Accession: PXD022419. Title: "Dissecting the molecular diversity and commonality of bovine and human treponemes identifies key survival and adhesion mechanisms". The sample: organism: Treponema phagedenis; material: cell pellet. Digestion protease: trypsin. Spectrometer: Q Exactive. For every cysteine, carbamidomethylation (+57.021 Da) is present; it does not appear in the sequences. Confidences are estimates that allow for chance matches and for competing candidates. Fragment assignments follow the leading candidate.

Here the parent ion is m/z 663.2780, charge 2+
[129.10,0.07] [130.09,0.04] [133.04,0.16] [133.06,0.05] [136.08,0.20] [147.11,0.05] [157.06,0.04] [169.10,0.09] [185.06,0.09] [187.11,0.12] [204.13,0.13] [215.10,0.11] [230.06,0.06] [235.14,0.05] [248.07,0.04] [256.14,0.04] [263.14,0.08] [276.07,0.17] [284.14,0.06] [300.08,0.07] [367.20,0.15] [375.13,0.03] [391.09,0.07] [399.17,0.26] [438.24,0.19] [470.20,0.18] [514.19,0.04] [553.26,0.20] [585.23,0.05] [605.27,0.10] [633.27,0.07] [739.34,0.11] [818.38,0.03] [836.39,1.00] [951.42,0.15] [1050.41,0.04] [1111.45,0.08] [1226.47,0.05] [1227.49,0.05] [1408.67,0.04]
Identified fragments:
  129.10 y1-H2O
  130.09 y1-NH3
  133.04 imm C(cam)
  136.08 imm Y
  147.11 y1
  187.11 a2
  204.13 y2
  215.10 b2
  248.07 internal-DC-CO
  256.14 internal-PW-CO
  276.07 internal-DC
  284.14 internal-PW
  367.20 y3
  375.13 b3
  391.09 internal-DCD
  399.17 internal-DPW
  438.24 y4
  470.20 internal-PWDA
  514.19 internal-DPWD
  553.26 y5
  633.27 internal-PWDAY
  739.34 y6
  818.38 y7-H2O
  836.39 y7
  951.42 y8
  1111.45 y9
  1226.47 y10
First choice: VDCDPWDAYGK
Estimated confidence: 99%
Modified residues: only the fixed ones | Molecular formula: C58H80N14O20S | Mass error: +1.5 ppm | Bond coverage: 10 of 10 | Order taken from the database: none